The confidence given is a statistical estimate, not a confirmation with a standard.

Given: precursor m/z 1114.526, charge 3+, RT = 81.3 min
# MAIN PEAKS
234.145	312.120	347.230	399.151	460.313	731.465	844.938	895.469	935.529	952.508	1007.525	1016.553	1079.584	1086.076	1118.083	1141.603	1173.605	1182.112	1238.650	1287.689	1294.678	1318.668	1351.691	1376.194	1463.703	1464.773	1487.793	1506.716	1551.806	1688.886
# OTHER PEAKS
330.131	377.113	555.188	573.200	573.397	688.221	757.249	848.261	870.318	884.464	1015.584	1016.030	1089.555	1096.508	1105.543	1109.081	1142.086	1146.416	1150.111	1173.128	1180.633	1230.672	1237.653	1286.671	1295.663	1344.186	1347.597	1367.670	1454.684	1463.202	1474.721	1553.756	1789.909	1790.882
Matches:
1. EAESC(+71.04)DC(+57.02)LQGFQLTHSLGGGTGSGM(+15.99)GTLLISK | about even
2. EAESC(+71.04)DC(+57.02)LQGFQLTHSLGGGTGSGM(+15.99)GTLLLSK | about even
Mass alone cannot separate the I and L versions.
Identified fragments, assuming the first:
- y23++, 1118.083
- y15, 1351.691
- y2, 234.145
- y24-NH3++, 1173.605
- y15-CH4SO, 1287.689
- y3, 347.230
- y23-CH4SO++, 1086.076
- y28++ M+1, 1463.703
- y24++, 1182.112
- y17, 1551.806
- y25++, 1238.650
- y11, 1079.584
- y4, 460.313
- b4-H2O, 399.151
- y27++, 1376.194
- y16, 1464.773
- y26++, 1318.668
- y14, 1294.678
- b3-H2O, 312.120
- y21-NH3++, 1007.525
- y29++, 1506.716
- y18++, 844.938
- y7, 731.465
- y18, 1688.886
- y9, 935.529
- y19++, 895.469
- y28++, 1463.202
- b3, 330.131
- y13, 1237.653
- b6-H2O, 688.221
- y27-CH4SO++, 1344.186
- y12, 1180.633
- y5, 573.397
- b7-H2O, 848.261
- int. SC(+71.04)D, 377.113
- y29-CH4SO++, 1474.721
- y26-CH4SO++, 1286.671
- y14-CH4SO, 1230.672
- y27-NH3++, 1367.670
- y21++, 1016.030
- y24-CH4SO++, 1150.111
- y22++, 1089.555
- b10-H2O, 1146.416
- y11-CH4SO, 1015.584
- y19, 1789.909
- y23-H2O++, 1109.081
- y28-NH3++, 1454.684
- b5-H2O, 573.200

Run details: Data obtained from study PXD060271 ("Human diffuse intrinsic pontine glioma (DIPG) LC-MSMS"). This sample is of Homo sapiens origin. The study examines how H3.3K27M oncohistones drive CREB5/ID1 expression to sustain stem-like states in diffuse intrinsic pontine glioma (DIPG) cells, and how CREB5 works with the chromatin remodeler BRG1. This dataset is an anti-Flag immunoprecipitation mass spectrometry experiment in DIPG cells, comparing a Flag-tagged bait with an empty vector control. The protein sample was treated with trypsin for digestion. Acquisition details: instrument Q Exactive HF, fragmentation HCD.